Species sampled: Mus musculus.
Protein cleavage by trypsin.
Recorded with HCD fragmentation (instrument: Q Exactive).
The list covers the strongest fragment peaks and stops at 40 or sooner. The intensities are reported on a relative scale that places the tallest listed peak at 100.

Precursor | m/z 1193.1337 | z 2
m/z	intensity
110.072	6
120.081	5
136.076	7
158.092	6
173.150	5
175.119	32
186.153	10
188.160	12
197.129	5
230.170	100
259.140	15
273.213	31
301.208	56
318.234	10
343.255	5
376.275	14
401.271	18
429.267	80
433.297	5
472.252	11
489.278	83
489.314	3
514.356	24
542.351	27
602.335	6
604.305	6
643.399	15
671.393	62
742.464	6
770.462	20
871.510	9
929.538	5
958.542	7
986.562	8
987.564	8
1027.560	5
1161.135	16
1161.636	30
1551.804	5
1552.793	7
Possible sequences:
  [+229.1629]-AQIEVTSSYTM[+15.9949]LVIDNVTR (0.99)
Mods: a TMT 6/10/11-plex tag on the N-terminus and oxidation on M11
Formula: C100[13C]4H174N25[15N]O35S
Calculated mass: 2384.2460 Da
Matched intensity: 86%
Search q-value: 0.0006
Species: Mus musculus
Order not fixed by the main ion series: S8-M11, L12-I14, N16-T18
Marked peaks: 136.08 = immonium Y, 158.09 = y(1)-NH3, 175.12 = y(1), 230.17 = cleaved tag, 259.14 = y(2)-NH3, 273.21 = a(1), 301.21 = b(1), 401.27 = a(2), 429.27 = b(2), 472.25 = y(4)-NH3, 489.28 = y(4), 514.36 = a(3), 542.35 = b(3), 604.31 = y(5), 643.40 = a(4), 671.39 = b(4), 742.46 = a(5), 770.46 = b(5), 871.51 = b(6), 929.54 = y(8), 958.54 = b(7), 1027.56 = b(8)-H2O, 1161.14 = precursor-CH4SO 2+, 1161.64 = precursor-CH4SO 2+ iso1, 1551.80 = b(12)-H2O